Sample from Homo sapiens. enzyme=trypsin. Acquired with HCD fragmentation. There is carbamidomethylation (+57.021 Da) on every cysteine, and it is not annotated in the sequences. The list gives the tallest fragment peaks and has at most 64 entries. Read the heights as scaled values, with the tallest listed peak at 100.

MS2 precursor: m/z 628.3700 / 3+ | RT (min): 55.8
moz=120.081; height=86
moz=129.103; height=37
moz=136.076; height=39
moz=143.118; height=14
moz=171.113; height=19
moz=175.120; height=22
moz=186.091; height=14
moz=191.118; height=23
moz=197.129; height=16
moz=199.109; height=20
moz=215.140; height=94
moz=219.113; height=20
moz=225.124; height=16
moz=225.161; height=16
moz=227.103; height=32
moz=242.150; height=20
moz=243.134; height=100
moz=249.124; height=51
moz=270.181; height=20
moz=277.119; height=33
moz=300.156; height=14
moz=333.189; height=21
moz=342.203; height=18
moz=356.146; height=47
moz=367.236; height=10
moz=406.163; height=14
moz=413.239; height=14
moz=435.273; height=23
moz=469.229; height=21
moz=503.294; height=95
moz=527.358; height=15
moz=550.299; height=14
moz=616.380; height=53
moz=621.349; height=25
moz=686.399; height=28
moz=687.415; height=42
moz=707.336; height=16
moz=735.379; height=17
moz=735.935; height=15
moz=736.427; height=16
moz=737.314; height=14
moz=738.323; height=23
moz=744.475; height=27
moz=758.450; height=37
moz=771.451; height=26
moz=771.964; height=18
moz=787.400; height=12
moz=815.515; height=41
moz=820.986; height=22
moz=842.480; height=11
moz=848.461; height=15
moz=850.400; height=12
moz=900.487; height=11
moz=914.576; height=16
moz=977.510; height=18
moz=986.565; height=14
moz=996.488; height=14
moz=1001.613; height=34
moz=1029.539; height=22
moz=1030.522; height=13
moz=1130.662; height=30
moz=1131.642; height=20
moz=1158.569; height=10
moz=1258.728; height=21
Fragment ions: 175.120 is y1 +R, 333.189 is y3 +AS, 503.294 is y5 +GI, 616.380 is y6 +L, 744.475 is y7 +K, 815.515 is y8 +A, 914.576 is y9 +V, 1001.613 is y10 +S, 1130.662 is y11 +E, 1258.728 is y12 +Q, 686.399 is y13++ +L, 735.935 is y14++ +V, 771.451 is y15++ +A, 820.986 is y16++ +V, 243.134 is b2 +LE, 342.203 is b3 +V, 413.239 is b4 +A, 621.349 is y12-NH3++, 225.124 is b2-H2O, 736.427 is b7-NH3, 215.140 is a2, 143.118 is int(VA-CO), 171.113 is int(VA), 242.150 is int(LQ), 270.181 is int(VAV), 300.156 is int(EVA)
Peptide call: LEVAVLQESVAKLGIASR
Est. probability: 99%
Mods: none | Chemical formula: C83H147N23O26 | Mass error: -0.3 ppm | Matched intensity: 48% | Residues whose order the peaks leave open: L1-E2, G14-I15, A16-S17